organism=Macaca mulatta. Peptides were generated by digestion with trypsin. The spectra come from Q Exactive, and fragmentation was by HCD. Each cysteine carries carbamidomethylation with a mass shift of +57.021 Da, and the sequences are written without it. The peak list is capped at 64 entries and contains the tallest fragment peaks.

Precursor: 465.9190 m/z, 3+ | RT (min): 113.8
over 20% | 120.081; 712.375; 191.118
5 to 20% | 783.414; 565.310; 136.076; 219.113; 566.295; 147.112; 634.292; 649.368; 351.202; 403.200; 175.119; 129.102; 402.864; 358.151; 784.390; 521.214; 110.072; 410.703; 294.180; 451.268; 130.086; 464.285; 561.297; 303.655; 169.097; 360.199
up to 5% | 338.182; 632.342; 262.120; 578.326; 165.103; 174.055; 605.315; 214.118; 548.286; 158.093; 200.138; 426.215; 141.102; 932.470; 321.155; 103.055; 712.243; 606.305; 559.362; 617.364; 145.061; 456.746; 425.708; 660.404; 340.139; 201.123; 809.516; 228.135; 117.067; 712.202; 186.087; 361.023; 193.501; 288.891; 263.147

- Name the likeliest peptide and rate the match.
  GYHYIIANLGFK 0.99

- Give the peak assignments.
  [(110.072, "Imm-H"), (120.081, "Imm-F"), (129.102, "y(1)-H2O"), (130.086, "y(1)-NH3"), (136.076, "Imm-Y"), (147.112, "y(1)"), (158.093, "internal AN-CO"), (186.087, "internal AN"), (200.138, "internal NL-CO"), (228.135, "internal NL"), (294.180, "y(2)"), (340.139, "b(3)-H2O"), (351.202, "y(3)"), (358.151, "b(3)"), (464.285, "y(4)"), (521.214, "b(4)"), (561.297, "y(5)-NH3"), (578.326, "y(5)"), (606.305, "a(5)"), (632.342, "y(6)-NH3"), (634.292, "b(5)"), (649.368, "y(6)"), (932.470, "b(8)")]
Likely co-fragmented peptide: FAFNLYR, 2+, precursor 465.74. Ions: y(1) 175.119, b(2) 219.113, y(2) 338.182, y(3) 451.268, y(4) 565.310, y(5) 712.375, y(6) 783.414